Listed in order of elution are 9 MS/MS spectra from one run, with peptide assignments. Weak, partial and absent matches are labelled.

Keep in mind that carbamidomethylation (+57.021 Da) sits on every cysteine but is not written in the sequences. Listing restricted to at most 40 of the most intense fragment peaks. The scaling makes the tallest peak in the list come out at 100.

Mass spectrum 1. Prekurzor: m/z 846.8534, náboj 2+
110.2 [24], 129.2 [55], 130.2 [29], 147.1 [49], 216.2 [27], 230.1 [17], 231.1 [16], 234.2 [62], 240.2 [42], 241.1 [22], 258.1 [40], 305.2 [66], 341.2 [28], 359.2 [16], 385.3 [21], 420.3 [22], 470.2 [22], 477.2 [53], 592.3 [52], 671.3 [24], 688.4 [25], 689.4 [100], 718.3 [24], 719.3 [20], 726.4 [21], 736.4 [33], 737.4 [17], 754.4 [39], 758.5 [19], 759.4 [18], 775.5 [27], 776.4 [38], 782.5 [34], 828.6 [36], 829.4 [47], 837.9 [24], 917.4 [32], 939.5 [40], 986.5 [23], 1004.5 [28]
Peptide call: EQTEEHYSPN[Deamidated]GDASK (0.98)
Mass error: +0.7 ppm | Explained intensity: 78% | Precursor neutral mass: 1691.692 Da
Matched peaks: 110.2 H immonium | 129.2 y1-H2O | 147.1 y1 | 216.2 y2-H2O | 230.1 a2 | 234.2 y2 | 240.2 b2-H2O | 258.1 b2 | 305.2 y3 | 341.2 b3-H2O | 359.2 b3 | 420.3 y4 | 470.2 b4-H2O | 477.2 y5 | 592.3 y6 | 671.3 y7-H2O | 689.4 y7 | 718.3 y13++ | 726.4 a6 | 736.4 b6-H2O | 754.4 b6 | 776.4 y8 | 782.5 y14++ | 837.9 precursor-H2O++ | 917.4 b7 | 939.5 y9 | 986.5 b8-H2O | 1004.5 b8

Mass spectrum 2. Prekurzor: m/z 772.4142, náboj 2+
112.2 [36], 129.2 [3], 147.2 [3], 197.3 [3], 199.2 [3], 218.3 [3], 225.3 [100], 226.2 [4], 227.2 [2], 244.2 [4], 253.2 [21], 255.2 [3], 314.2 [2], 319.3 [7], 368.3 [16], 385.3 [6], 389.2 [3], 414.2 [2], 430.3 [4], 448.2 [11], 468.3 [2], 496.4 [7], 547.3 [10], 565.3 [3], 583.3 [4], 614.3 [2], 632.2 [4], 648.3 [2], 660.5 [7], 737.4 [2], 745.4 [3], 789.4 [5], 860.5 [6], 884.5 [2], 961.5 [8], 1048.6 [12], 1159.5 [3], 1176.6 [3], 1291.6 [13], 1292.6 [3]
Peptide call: [Delta:H(2)C(2)]-LIDQSTAEIVETAK (0.80)
Precursor neutral mass: 1542.814 Da
Matched peaks: 112.2 a1 | 129.2 y1-H2O | 147.2 y1 | 218.3 y2 | 225.3 a2 | 253.2 b2 | 319.3 y3 | 368.3 b3 | 430.3 y4-H2O | 448.2 y4 | 468.3 a4 | 496.4 b4 | 547.3 y5 | 565.3 b5-H2O | 583.3 b5 | 660.5 y6 | 737.4 b7-H2O | 789.4 y7 | 860.5 y8 | 884.5 b8 | 961.5 y9 | 1048.6 y10 | 1159.5 y11-NH3 | 1176.6 y11 | 1291.6 y12 | 1292.6 y12 isotope

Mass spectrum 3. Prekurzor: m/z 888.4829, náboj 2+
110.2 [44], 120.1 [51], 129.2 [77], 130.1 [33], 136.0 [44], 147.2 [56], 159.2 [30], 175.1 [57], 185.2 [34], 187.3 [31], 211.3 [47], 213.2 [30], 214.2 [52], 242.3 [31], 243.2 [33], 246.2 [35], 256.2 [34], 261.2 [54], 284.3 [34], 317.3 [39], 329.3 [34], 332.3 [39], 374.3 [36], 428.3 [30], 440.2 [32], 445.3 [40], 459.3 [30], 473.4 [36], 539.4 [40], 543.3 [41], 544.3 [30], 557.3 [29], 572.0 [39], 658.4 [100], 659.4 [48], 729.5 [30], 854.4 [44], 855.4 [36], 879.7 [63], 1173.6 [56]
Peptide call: RGVMVDPVFTGAIDAVK with an M+1 precursor (0.90)
Explained intensity: 32% | Protein match: Putative DNA-directed RNA polymerase beta subunit 1 (SPN3US_0023, G5DEB6) | Location: 259-275 | Precursor neutral mass: 1774.951 Da (M+1 peak)
Matched peaks: 120.1 F immonium | 129.2 a1 or y1-H2O | 147.2 y1 | 214.2 b2 | 246.2 y2 | 317.3 y3 | 543.3 b5 | 658.4 b6 | 659.4 b6 isotope | 854.4 b8

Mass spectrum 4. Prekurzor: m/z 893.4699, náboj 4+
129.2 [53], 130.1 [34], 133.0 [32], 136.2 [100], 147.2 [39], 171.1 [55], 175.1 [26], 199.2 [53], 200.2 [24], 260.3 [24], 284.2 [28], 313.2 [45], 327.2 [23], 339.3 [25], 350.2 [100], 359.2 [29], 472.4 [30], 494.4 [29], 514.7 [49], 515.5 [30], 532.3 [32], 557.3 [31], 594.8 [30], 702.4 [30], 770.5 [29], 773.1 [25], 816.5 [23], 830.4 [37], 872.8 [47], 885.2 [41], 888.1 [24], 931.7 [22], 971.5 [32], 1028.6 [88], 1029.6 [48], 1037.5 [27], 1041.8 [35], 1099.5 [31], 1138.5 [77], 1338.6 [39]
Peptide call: VVNLSLGFSHPVDHQLPAGITAECPTQTEIVLK (0.90)
Mass error: -1.3 ppm | Explained intensity: 46% | Precursor neutral mass: 3569.850 Da
Matched peaks: 129.2 y1-H2O | 147.2 y1 | 171.1 a2 | 199.2 b2 | 260.3 y2 | 313.2 b3 | 359.2 y3 | 472.4 y4 | 594.8 y10++ | 702.4 y6 | 830.4 b8 or y7 | 872.8 b16++ | 931.7 y8 | 971.5 y18++ | 1028.6 y9 | 1029.6 y9 isotope | 1037.5 b10-NH3 | 1041.8 b20++

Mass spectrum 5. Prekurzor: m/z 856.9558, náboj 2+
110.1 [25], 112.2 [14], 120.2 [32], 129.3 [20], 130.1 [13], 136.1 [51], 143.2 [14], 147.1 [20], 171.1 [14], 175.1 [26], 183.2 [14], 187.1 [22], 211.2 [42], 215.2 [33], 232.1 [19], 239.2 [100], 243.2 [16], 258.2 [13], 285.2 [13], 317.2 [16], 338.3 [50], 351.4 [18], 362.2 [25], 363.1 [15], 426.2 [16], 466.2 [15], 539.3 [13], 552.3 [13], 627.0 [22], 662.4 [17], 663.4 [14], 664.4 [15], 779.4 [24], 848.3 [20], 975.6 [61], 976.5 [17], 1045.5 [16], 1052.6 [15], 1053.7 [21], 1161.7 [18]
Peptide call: [Delta:H(2)C(2)]-VLVVDGEPVPYCLAR (0.40)
Precursor neutral mass: 1711.897 Da
Matched peaks: 136.1 Y immonium | 175.1 y1 | 211.2 a2 | 239.2 b2 | 338.3 b3 | 552.3 b5 | 664.4 y5-H2O | 779.4 y6 | 848.3 precursor-H2O++ | 975.6 y8 | 976.5 y8 isotope | 1161.7 y10

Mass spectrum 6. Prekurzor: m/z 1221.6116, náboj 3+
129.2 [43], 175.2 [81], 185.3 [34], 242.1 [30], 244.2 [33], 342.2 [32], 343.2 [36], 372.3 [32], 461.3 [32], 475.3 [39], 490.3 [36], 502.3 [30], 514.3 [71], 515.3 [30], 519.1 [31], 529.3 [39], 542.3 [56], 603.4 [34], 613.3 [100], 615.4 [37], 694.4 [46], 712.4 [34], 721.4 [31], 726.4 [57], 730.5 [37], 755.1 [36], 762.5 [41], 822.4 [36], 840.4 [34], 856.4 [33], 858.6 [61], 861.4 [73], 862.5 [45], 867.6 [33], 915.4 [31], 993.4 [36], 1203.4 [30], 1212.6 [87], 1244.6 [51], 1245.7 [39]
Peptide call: KDEELFVPEEQFELRPEM[Oxidation]YPGLAGPIPTTVGR with an M+2 precursor (0.85); else KDEELFVPEEQ[Deamidated]FELRPEM[Oxidation]YPGLAGPIPTTVGR with an M+1 precursor (0.05)
Explained intensity: 24% | Protein match: Putative DNA-directed RNA polymerase beta subunit 3 (SPN3US_0042, G5DED5) | Location: 68-99 | Precursor neutral mass: 3661.813 Da (M+2 peak)
Matched peaks for the leading candidate: 175.2 y1 | 244.2 b2 | 502.3 b4 | 615.4 b5 | 762.5 b6 | 840.4 y8 | 861.4 b7 | 862.5 b7 isotope | 867.6 b14++

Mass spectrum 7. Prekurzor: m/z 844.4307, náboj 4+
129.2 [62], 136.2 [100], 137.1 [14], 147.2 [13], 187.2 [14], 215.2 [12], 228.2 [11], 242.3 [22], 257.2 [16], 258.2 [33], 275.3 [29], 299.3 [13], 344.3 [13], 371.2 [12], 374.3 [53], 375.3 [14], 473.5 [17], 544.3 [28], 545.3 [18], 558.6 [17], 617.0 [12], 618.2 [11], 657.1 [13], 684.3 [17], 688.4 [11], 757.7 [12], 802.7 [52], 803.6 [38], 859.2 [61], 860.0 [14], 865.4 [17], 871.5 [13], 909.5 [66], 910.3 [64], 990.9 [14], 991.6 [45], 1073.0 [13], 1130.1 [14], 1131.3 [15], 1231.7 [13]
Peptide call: LKETTNN[Deamidated]GQEDYYTITELFNKDVLAVVQK (0.45); else LKETTNNGQ[Deamidated]EDYYTITELFNKDVLAVVQK (0.25); else LKETTN[Deamidated]NGQEDYYTITELFNKDVLAVVQK (0.15); else LKETTNNGQEDYYTITELFN[Deamidated]KDVLAVVQK (0.05)
Protein match: Uncharacterized protein (SPN3US_0022, G5DEB5) | Location: 121-149 | Precursor neutral mass: 3373.694 Da
Matched peaks for the leading candidate: 129.2 y1-H2O | 136.2 Y immonium | 147.2 y1 | 242.3 b2 | 257.2 y2-H2O | 258.2 y2-NH3 | 275.3 y2 | 344.3 b6++ | 371.2 b3 | 374.3 y3 | 375.3 y3 isotope | 473.5 y4 | 544.3 y5 | 802.7 y14++ | 859.2 y15++ | 871.5 y8 | 909.5 y16++ | 1073.0 y18++ | 1130.1 y19++ | 1231.7 b11

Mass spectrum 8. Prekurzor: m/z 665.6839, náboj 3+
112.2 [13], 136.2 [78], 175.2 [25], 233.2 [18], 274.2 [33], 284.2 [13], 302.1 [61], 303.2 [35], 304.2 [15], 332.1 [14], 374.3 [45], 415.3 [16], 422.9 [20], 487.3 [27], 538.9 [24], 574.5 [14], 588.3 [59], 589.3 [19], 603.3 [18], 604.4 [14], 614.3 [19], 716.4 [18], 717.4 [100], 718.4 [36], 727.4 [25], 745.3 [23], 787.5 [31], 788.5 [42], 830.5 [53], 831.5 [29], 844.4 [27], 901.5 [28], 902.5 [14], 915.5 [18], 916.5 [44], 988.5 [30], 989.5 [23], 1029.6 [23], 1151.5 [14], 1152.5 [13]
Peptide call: [Formyl]-KSTAESIVYSALETLAQR (0.45); else K[Formyl]STAESIVYSALETLAQR (0.30)
Precursor neutral mass: 1994.030 Da
Matched peaks for the leading candidate: 136.2 Y immonium | 175.2 y1 | 303.2 y2 | 374.3 y3 | 422.9 b8++ | 487.3 y4 | 538.9 b10-H2O++ | 574.5 b11-H2O++ | 588.3 y5 | 589.3 y5 isotope | 614.3 b6-H2O | 717.4 y6 | 718.4 y6 isotope | 727.4 b7-H2O | 745.3 b7 | 830.5 y7 | 831.5 y7 isotope | 844.4 b8 | 901.5 y8 | 902.5 y8 isotope | 988.5 y9 | 1151.5 y10

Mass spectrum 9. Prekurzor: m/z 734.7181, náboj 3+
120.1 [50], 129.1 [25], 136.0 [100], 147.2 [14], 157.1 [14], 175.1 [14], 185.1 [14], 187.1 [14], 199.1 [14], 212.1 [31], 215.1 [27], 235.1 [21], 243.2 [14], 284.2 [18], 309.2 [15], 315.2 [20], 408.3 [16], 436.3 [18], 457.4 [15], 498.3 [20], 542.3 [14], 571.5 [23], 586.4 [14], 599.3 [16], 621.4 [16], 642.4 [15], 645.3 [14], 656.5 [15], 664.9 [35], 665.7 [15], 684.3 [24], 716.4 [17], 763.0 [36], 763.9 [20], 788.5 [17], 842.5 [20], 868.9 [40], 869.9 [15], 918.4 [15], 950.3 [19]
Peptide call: [Delta:H(2)C(2)]-VSTGSLIMVFEVAGEAGAAAPAK (0.25)
Precursor neutral mass: 2201.132 Da
Matched peaks: 120.1 F immonium | 129.1 y1-H2O | 147.2 y1 | 185.1 a2 | 315.2 y3 | 457.4 y5 or y11++ | 571.5 y13++ or b6 | 645.3 y14++ or b12++ | 656.5 y8 | 684.3 b7 | 842.5 y10

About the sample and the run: Source species: Salmonella phage SPN3US. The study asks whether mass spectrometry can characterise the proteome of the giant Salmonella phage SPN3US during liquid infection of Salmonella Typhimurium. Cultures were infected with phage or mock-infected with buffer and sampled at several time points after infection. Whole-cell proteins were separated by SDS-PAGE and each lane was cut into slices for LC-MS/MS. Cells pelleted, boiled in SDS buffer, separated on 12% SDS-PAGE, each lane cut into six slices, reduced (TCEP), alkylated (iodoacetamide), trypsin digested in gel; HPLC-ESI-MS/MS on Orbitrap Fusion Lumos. Sample conditions: material: cells; medium: M9CA medium with glucose. Proteolytic enzyme: trypsin. Mass spectrometer: Orbitrap Fusion Lumos. Fragment m/z values are accurate only to about 0.5.